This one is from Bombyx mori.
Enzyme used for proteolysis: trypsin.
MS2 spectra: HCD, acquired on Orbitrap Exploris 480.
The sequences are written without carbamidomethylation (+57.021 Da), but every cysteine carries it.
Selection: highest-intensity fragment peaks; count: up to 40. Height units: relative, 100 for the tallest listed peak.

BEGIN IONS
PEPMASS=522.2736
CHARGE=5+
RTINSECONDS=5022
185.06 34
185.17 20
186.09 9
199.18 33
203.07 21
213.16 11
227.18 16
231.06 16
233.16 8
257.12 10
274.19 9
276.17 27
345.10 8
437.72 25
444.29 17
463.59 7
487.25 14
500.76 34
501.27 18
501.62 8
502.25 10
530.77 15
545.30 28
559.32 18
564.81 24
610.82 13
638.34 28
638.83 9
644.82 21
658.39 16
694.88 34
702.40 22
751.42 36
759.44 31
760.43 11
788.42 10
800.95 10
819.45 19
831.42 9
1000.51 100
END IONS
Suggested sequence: LNHHPFQVSIDVMSDKTVDAVVR - 0.99
Monoisotopic mass: 2606.3275 Da
Precursor error: +1.6 ppm
Matched intensity: 27%
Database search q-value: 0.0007
Matched peaks: 274.19 y2, 437.72 b7++, 444.29 y4, 487.25 b8++, 502.25 b4, 530.77 b9++, 545.30 y10++, 559.32 y5, 610.82 y11++, 644.82 b11++, 658.39 y6, 759.44 y7